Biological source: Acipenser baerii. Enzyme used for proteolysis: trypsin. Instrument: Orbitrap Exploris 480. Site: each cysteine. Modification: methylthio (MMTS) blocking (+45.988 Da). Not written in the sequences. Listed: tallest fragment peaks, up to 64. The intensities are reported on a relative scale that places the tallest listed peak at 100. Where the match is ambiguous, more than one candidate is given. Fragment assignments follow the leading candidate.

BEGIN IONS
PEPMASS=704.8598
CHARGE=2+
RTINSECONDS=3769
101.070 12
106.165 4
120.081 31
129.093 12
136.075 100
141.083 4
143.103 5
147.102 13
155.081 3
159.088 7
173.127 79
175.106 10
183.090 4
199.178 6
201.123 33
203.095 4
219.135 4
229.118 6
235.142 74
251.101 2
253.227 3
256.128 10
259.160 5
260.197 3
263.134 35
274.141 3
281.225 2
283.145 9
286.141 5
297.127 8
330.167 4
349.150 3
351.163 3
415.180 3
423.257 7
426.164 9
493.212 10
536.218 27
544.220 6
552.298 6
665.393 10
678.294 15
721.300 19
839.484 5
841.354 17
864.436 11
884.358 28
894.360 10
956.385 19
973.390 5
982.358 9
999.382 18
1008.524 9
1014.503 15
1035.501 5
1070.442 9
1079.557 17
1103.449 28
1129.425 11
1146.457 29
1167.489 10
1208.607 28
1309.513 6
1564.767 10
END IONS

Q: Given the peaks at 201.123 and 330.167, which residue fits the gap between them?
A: The gap is 129.044, which matches glutamate (E), residue mass 129.043.

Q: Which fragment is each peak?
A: 260.20 y2, 423.26 y3, 552.30 y4, 665.39 y5, 1008.52 y8, 1079.56 y9, 1208.61 y10, 201.12 b2, 330.17 b3, 173.13 a2, 415.18 internal VEAD, 136.08 imm(Y)

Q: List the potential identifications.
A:
#1 TVEADEVIEYLK - 90%